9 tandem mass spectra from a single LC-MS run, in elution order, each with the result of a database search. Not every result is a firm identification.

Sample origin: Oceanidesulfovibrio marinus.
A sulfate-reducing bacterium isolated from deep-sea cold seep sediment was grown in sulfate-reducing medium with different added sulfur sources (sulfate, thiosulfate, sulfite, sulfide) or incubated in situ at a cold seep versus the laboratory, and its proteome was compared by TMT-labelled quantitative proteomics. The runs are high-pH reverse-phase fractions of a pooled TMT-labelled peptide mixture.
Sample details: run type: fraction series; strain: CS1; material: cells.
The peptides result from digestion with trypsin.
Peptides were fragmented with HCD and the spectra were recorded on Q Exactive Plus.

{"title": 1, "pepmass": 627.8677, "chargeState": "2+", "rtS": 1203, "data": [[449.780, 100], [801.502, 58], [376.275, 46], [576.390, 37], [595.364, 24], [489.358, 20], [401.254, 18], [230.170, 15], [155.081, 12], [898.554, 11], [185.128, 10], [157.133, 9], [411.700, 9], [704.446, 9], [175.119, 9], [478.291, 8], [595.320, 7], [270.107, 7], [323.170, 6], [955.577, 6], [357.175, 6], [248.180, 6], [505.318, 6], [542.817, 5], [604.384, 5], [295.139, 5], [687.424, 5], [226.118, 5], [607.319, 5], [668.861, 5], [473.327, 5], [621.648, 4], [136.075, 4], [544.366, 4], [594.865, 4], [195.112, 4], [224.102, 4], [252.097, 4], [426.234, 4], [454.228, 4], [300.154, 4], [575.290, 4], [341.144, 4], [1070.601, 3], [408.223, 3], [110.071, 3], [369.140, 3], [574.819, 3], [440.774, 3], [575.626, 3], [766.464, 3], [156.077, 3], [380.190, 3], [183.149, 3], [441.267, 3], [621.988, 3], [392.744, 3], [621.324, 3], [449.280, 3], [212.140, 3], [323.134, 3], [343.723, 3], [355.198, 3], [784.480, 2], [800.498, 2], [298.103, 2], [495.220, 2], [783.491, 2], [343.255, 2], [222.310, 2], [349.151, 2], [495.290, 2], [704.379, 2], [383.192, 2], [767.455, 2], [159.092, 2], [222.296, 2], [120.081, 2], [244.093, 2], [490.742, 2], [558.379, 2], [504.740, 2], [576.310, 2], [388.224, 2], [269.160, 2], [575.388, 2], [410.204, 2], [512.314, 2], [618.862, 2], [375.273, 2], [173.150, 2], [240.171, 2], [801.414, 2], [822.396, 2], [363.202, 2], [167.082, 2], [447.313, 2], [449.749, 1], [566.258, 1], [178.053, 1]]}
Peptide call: IADGPPQSIK(tmt) (0.99)
Theoretical neutral mass: 1253.7182 Da
Neutral mass: 1253.721 Da
Order not fixed by the main ion series: I1-A2
Annotation: y6++ 449.780, y5 801.502, y1 376.275, y3 576.390, y2 489.358, y5++ 401.254, tag ion 230.170, internal GP 155.081, y6 898.554, b2 185.128, a2 157.133, y4 704.446, y7++ 478.291, internal DGP 270.107, internal PPQ 323.170, y7 955.577, b4 357.175, y4-NH3 687.424, internal PQ 226.118, internal PP 195.112, a5 426.234, b5 454.228, b3 300.154, internal ADGP 341.144, y8 1070.601, y6-H2O++ 440.774, internal GPPQ 380.190, y6-NH3++ 441.267, y5-NH3++ 392.744, y5-NH3 784.480, y5-H2O 783.491, internal ADG 244.093, y3-H2O 558.379, internal PPQS 410.204, parent-H2O++ 618.862

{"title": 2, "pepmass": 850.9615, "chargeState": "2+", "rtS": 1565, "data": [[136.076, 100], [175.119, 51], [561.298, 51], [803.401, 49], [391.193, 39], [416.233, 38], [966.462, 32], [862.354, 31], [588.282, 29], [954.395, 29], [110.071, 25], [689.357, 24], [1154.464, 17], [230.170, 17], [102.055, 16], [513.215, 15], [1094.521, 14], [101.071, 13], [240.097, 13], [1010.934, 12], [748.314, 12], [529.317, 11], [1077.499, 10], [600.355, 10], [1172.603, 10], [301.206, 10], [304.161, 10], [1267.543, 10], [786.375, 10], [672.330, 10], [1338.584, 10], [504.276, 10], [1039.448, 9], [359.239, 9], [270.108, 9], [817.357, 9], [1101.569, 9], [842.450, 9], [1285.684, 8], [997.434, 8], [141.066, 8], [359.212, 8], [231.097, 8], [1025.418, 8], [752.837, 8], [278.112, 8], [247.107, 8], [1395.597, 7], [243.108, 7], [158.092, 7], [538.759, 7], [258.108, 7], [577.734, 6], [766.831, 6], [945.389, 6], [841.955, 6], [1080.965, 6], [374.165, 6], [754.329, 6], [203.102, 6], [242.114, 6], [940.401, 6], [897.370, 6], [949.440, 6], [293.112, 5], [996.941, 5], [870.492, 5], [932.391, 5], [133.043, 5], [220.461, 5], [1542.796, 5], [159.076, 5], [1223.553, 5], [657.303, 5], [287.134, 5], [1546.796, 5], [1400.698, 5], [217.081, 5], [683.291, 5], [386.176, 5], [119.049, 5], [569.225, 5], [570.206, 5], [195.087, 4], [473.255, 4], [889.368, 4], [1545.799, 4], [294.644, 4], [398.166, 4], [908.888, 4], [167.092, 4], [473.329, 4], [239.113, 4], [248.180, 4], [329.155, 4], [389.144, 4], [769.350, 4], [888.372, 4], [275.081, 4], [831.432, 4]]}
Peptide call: (tmt)-AN(deam)IAGGGVSGQAEALR (0.80)
Neutral mass: 1699.908 Da
Annotation: y1 175.119, b2 416.233, tag ion 230.170, imm. E 102.055, imm. Q 101.071, b3 529.317, b4 600.355, y13 1172.603, b1 301.206, y3 359.239, y12 1101.569, parent-NH3++ 842.450, y14 1285.684, y1-NH3 158.092, parent-H2O++ 841.955, b8 870.492, y8 831.432

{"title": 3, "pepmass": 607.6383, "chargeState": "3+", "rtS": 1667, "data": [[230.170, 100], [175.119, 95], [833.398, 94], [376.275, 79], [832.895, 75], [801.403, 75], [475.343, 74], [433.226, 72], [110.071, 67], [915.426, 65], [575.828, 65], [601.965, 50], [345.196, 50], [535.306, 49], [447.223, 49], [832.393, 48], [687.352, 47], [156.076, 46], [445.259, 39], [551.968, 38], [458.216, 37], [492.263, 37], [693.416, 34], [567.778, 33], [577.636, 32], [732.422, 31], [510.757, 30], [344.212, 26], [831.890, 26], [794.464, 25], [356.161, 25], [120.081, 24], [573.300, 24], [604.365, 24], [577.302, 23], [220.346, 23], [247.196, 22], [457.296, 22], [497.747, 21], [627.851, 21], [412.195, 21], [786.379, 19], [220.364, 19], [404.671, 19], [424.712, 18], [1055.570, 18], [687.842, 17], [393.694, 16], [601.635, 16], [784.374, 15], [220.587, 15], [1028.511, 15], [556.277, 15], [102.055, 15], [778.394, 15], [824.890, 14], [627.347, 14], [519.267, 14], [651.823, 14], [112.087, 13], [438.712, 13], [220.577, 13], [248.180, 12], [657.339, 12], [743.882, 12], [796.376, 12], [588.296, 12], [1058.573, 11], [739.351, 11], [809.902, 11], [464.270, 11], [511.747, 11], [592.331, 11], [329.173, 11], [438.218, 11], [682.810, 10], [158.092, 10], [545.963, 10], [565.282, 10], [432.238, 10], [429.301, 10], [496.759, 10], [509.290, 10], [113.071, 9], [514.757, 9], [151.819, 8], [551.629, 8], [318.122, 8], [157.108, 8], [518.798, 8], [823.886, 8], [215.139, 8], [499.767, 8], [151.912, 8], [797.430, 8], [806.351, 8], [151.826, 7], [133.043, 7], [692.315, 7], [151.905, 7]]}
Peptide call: (tmt)-NIFQHENPAALC(cam)R with a sodium ion in place of a proton (+21.982 Da) (unlocalised) (0.90)
Neutral mass: 1819.893 Da
Annotation: tag ion 230.170, y1 175.119, y7 801.403, imm. H 110.071, parent-NH3+++ 601.965, y6 687.352, b7++ 567.778, b4 732.422, b6++ 510.757, b1 344.212, imm. F 120.081, b3 604.365, b2 457.296, parent-H2O+++ 601.635, y7-NH3 784.374, y4 519.267, b9++ 651.823, imm. R-NH3 112.087, b11++ 743.882, y12++ 739.351, y11++ 682.810, y1-NH3 158.092, a2 429.301, y2-NH3 318.122, y1-H2O 157.108, imm. C(cam) 133.043

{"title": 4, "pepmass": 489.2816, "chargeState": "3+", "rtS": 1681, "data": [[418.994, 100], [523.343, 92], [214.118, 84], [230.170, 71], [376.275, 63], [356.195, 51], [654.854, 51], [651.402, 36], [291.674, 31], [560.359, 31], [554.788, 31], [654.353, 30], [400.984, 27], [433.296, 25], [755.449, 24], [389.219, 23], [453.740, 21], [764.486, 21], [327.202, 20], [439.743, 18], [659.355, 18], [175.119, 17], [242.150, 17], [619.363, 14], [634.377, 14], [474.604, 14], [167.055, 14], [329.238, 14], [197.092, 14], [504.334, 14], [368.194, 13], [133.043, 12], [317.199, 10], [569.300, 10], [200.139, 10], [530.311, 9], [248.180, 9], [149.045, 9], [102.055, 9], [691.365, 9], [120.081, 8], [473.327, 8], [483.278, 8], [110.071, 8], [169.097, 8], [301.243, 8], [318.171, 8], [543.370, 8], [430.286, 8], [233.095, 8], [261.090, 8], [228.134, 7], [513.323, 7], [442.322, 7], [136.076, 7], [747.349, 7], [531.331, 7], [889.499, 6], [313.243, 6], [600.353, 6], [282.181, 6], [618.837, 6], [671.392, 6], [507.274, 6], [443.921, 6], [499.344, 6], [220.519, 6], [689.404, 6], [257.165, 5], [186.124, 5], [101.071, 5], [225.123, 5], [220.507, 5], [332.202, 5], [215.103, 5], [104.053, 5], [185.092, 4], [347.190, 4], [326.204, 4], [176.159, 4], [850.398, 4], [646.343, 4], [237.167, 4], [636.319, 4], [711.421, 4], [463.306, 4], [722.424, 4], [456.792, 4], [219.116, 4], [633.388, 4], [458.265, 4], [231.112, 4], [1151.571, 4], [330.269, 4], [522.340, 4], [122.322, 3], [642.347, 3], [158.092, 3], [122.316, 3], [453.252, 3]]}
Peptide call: (tmt)-VLTPDEPSK(tmt) with a sodium ion in place of a proton (+21.982 Da) (unlocalised) (0.90)
Neutral mass: 1464.823 Da
Annotation: tag ion 230.170, y1 376.275, y4++ 356.195, y3 560.359, b5 755.449, b1 329.238, y8++ 569.300, parent-H2O+++ 483.278, a1 301.243, b3 543.370, b2 442.322, y4-H2O++ 347.190, y2 463.306

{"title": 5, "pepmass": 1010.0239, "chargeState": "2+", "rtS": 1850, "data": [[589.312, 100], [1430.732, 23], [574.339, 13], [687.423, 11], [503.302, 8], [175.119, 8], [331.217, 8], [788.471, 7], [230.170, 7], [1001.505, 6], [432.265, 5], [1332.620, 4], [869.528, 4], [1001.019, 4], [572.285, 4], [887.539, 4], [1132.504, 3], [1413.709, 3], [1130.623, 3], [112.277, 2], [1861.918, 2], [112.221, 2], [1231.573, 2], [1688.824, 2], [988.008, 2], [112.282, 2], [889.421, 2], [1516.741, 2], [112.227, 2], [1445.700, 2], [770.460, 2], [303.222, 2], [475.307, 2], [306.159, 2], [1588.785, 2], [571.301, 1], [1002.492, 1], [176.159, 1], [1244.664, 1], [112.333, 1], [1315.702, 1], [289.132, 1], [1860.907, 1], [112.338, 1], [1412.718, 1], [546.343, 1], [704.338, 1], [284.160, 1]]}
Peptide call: (tmt)-TTAALTVNENADPSVMR (0.99)
Theoretical neutral mass: 2018.0305 Da
Neutral mass: 2018.033 Da
Order not fixed by the main ion series: N8-E9, P13-V15
Annotation: y5 589.312, b12 1430.732, b4 574.339, b5 687.423, b3 503.302, y1 175.119, b1 331.217, b6 788.471, tag ion 230.170, parent-NH3++ 1001.505, b2 432.265, y12 1332.620, b7-H2O 869.528, parent-H2O++ 1001.019, y5-NH3 572.285, b7 887.539, y10 1132.504, b12-NH3 1413.709, b9 1130.623, y11 1231.573, y16 1688.824, y8 889.421, y14 1516.741, y13 1445.700, b6-H2O 770.460, a1 303.222, a3 475.307, y2 306.159, y5-H2O 571.301, b10 1244.664, b11 1315.702, y2-NH3 289.132, b12-H2O 1412.718, a4 546.343, y6 704.338, internal PSV 284.160

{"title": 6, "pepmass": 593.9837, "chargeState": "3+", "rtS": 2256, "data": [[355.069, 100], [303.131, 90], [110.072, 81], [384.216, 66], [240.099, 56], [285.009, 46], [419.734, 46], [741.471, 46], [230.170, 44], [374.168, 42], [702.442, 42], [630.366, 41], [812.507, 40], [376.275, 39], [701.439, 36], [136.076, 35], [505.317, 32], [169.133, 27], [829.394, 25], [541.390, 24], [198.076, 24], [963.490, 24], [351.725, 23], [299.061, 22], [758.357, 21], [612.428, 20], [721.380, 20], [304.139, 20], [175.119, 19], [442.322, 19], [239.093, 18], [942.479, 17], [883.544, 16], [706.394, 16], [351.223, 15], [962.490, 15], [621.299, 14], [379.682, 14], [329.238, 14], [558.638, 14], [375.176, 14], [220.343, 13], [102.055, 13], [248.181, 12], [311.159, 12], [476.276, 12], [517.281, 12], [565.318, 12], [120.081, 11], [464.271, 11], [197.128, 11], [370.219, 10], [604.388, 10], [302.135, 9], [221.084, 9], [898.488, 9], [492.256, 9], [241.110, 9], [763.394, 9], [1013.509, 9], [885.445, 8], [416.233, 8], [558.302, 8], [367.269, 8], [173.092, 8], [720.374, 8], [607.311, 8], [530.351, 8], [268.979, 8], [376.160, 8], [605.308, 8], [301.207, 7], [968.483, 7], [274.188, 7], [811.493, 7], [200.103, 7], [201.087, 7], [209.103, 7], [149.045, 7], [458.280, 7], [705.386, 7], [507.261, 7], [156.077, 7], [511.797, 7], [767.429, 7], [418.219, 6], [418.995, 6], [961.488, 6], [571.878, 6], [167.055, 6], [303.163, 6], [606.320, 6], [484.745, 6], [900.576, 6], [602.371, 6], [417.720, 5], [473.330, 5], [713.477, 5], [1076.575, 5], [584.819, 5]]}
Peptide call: (tmt)-ADTLHALAHEVW(diox)R (0.90)
Theoretical neutral mass: 1778.9267 Da
Neutral mass: 1778.929 Da
Order not fixed by the main ion series: V11-W12
Annotation: imm. H 110.072, b5++ 384.216, b6++ 419.734, tag ion 230.170, b4 630.366, y6 829.394, y5 758.357, y1 175.119, y7 942.479, y4 621.299, y5++ 379.682, y2-H2O 375.176, imm. E 102.055, b7++ 476.276, b3 517.281, y3 492.256, y8 1013.509, b2 416.233, y2-NH3 376.160, b1 301.207, y8++ 507.261, b8++ 511.797, b5 767.429, a4 602.371

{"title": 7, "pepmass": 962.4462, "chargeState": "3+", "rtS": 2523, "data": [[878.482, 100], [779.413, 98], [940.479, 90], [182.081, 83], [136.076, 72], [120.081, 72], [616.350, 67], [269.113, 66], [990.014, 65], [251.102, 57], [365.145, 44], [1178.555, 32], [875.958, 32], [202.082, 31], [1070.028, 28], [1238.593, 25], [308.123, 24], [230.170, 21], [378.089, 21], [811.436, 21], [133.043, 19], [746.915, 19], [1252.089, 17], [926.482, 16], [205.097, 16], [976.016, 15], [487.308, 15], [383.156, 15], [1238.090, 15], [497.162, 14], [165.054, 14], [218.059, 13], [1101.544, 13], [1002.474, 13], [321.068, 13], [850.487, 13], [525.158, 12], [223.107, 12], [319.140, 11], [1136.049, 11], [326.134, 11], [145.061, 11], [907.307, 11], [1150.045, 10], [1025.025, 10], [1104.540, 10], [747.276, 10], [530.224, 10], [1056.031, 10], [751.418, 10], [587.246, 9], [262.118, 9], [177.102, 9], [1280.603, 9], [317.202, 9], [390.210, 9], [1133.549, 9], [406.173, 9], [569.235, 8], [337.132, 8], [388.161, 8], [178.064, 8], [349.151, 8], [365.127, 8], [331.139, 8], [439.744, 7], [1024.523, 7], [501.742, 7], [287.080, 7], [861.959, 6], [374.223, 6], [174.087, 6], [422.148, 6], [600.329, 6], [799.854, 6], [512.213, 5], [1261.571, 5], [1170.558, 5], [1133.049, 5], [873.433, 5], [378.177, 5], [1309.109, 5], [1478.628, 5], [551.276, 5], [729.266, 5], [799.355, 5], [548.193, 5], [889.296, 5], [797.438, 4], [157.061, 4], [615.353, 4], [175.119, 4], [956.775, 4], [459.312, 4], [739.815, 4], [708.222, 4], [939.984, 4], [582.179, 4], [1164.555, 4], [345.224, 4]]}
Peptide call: (tmt)-SGLEYVPC(cam)K(tmt)EEEVC(cam)C(cam)GFGGSY (0.99)
Theoretical neutral mass: 2884.3123 Da
Neutral mass: 2884.317 Da
Order not fixed by the main ion series: P7-K9
Annotation: b6 878.482, b5 779.413, b12++ 940.479, y1 182.081, imm. Y 136.076, imm. F 120.081, b4 616.350, y2 269.113, b13++ 990.014, y2-H2O 251.102, y4-H2O 365.145, b16++ 1178.555, b11++ 875.958, internal GGS 202.082, b14++ 1070.028, y3-H2O 308.123, tag ion 230.170, internal C(cam)C(cam)G 378.089, b10++ 811.436, imm. C(cam) 133.043, b9++ 746.915, b17++ 1252.089, internal GF 205.097, b3 487.308, y4 383.156, internal C(cam)G 218.059, internal PC(cam)K(tmt)EEE 1002.474, internal C(cam)C(cam) 321.068, a6 850.487, internal C(cam)C(cam)GF 525.158, internal GFGG 319.140, y3 326.134, internal GS 145.061, y8 907.307, b15++ 1150.045, y7 747.276, y5 530.224, a5 751.418, y6 587.246, internal GFG 262.118, internal GF-CO 177.102, b18++ 1280.603, b1 317.202, y6-H2O 569.235, internal FGGS 349.151, internal C(cam)GF 365.127, b2 374.223, internal C(cam)GFG 422.148, y5-H2O 512.213, internal PC(cam)K(tmt)EE 873.433, b19++ 1309.109, y7-H2O 729.266, y8-H2O 889.296, internal PC(cam)K(tmt) 615.353, parent-NH3+++ 956.775, a3 459.312

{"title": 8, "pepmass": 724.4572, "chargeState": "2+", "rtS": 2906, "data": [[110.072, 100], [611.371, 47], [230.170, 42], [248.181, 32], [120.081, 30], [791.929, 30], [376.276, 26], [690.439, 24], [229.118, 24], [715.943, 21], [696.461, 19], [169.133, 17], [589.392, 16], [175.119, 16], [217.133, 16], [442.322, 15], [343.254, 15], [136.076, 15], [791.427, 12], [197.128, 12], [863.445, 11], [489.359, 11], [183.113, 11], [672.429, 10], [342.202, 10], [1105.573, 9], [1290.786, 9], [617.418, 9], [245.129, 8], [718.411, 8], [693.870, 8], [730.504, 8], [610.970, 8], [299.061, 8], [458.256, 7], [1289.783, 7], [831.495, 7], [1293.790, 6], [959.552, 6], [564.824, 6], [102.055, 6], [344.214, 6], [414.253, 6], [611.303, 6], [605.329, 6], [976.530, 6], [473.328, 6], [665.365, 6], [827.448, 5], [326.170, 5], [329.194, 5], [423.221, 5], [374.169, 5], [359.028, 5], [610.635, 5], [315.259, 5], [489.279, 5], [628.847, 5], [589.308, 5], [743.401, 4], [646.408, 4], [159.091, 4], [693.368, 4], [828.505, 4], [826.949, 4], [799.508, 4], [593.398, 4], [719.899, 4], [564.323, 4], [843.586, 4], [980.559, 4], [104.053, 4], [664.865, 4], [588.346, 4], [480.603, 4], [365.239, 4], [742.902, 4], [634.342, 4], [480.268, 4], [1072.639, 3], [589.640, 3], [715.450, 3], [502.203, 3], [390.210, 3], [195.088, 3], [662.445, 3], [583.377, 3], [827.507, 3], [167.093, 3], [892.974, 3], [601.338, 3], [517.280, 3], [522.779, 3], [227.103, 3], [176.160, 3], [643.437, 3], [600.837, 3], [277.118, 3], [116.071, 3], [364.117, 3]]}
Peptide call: (tmt)-NNFLLQLK(tmt) (0.90)
Theoretical neutral mass: 1446.8964 Da
Neutral mass: 1446.900 Da
Order not fixed by the main ion series: none
Annotation: tag ion 230.170, imm. F 120.081, y1 376.276, parent-NH3++ 715.943, y2 489.359, y3 617.418, b4 718.411, y4 730.504, b2 458.256, b5 831.495, b6 959.552, b1 344.214, b3 605.329, y5 843.586, b7 1072.639, parent-H2O++ 715.450

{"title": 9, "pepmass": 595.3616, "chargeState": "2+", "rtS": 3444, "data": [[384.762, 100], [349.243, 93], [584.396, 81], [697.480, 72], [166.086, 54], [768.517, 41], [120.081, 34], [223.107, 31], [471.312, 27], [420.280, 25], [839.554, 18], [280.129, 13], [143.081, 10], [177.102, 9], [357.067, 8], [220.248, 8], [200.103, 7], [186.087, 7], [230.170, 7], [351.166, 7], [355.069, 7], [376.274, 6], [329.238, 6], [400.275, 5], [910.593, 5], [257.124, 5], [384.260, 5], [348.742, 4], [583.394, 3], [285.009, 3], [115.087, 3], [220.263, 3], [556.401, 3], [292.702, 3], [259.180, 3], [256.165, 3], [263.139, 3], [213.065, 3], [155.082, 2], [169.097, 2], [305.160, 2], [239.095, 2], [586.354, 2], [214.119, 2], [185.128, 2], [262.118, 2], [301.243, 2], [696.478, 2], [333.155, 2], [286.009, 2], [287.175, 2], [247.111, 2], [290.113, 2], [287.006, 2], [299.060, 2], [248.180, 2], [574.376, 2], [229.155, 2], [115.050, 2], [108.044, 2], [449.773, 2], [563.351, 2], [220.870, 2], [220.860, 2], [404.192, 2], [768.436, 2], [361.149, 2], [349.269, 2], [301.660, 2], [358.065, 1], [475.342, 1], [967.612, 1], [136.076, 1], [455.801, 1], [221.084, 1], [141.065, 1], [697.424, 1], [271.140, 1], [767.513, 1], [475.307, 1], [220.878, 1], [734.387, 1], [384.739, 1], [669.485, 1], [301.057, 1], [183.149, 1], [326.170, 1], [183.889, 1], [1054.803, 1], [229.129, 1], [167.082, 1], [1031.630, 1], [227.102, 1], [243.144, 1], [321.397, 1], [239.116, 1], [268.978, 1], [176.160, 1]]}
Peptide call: (tmt)-VAAILAAAGGF (0.99)
Theoretical neutral mass: 1188.7069 Da
Neutral mass: 1188.709 Da
Order not fixed by the main ion series: none
Annotation: b4 584.396, b5 697.480, y1 166.086, b6 768.517, imm. F 120.081, y2 223.107, b3 471.312, b7 839.554, y3 280.129, internal AA 143.081, internal AAG 200.103, internal AGG 186.087, tag ion 230.170, y4 351.166, b1 329.238, b2 400.275, b8 910.593, internal AAGG 257.124, internal AA-CO 115.087, a4 556.401, internal AAI 256.165, parent-H2O++ 586.354, internal AAA 214.119, internal AI 185.128, y3-H2O 262.118, a1 301.243, y4-H2O 333.155, internal GG 115.050, b9 967.612, internal AAAG 271.140, a5 669.485